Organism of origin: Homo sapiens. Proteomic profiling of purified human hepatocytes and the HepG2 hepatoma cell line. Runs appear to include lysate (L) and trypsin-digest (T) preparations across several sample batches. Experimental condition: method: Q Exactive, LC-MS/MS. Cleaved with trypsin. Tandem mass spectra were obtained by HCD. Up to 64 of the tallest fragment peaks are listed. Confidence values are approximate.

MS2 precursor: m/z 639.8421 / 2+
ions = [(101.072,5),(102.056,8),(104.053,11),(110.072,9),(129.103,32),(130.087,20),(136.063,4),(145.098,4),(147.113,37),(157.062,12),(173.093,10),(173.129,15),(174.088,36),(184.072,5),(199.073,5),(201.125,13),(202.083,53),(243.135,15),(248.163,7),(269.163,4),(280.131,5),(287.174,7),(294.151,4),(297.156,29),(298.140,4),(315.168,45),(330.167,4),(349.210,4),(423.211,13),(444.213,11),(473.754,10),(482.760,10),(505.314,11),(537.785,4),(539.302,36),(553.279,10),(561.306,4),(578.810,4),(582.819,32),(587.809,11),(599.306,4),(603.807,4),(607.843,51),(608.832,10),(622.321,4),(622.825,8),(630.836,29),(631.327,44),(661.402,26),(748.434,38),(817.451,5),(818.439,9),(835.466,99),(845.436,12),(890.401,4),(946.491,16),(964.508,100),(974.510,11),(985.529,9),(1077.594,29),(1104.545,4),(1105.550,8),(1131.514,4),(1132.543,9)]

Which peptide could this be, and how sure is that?
NSLESSGVRTTK - 99%

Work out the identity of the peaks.
147.113 → y1 +K
248.163 → y2 +T
349.210 → y3 +T
505.314 → y4 +R
661.402 → y6 +GV
748.434 → y7 +S
835.466 → y8 +S
964.508 → y9 +E
482.760 → y9++
1077.594 → y10 +L
539.302 → y10++
582.819 → y11++ +S
202.083 → b2 +NS
315.168 → b3 +L
444.213 → b4 +E
129.103 → y1-H2O
130.087 → y1-NH3
817.451 → y8-H2O
818.439 → y8-NH3
946.491 → y9-H2O
473.754 → y9-H2O++
184.072 → b2-H2O
297.156 → b3-H2O
298.140 → b3-NH3
174.088 → a2
287.174 → a3
630.836 → precursor-H2O++
631.327 → precursor-NH3++
173.129 → SL-CO internal
201.125 → SL internal
243.135 → LE internal
330.167 → SLE internal
102.056 → imm E